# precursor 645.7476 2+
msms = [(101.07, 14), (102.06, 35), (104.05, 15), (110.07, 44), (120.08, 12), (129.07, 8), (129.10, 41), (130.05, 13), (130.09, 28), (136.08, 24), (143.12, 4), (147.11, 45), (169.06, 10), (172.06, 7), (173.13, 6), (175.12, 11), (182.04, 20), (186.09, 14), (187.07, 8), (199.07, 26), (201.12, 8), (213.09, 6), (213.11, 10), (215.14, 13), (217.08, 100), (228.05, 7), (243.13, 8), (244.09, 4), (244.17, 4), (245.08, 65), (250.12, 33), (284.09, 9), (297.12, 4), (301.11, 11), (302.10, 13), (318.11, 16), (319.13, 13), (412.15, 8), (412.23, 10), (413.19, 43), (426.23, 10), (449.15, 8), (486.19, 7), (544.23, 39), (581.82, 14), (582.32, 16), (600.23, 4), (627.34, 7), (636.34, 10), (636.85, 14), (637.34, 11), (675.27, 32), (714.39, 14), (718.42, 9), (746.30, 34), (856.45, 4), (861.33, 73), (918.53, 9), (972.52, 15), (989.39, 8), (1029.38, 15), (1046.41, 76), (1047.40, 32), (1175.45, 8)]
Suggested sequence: N[Deamidated]EGQDAMMYCK (confidence 95%)
Explained intensity: 68%
Backbone bonds with an ion: 10 of 10
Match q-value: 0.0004
Protein's organism: Mus musculus
Measured neutral mass: 1289.481 Da
Residues whose order the peaks leave open: none
Fragment ions:
| m/z | ion |
|---|---|
| 217.08 | a2 |
| 1046.41 | y9 |
| 861.33 | y7 |
| 245.08 | b2 |
| 147.11 | y1 |
| 413.19 | y3 |
| 129.10 | y1-H2O |
| 544.23 | y4 |
| 102.06 | imm E |
| 746.30 | y6 |
| 250.12 | y2 |
| 675.27 | y5 |
| 130.09 | y1-NH3 |
| 136.08 | imm Y |
| 318.11 | DAM internal |
| 1029.38 | y9-NH3 |
| 104.05 | imm M |
| 186.09 | GQ internal |
| 101.07 | imm Q |
| 302.10 | b3 |
| 301.11 | GQD internal |
| 169.06 | EG-H2O internal |
| 284.09 | b3-H2O |
| 187.07 | EG internal |
| 989.39 | y8 |
| 449.15 | DAMM internal |
| 412.15 | b4-H2O |
| 1175.45 | y10 |
| 228.05 | b2-NH3 |
| 486.19 | y8-H2O²⁺ |
| 244.09 | QD internal |

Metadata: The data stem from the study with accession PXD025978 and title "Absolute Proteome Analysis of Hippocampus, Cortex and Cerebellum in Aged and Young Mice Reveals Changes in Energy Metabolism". Derived from Mus musculus. Recorded for this sample: strain: C57BL/10J; extract: SDS lysate, MED FASP LysC and trypsin digest. Digestion: trypsin. Peptides were fragmented with HCD and the spectra were recorded on Q Exactive HF.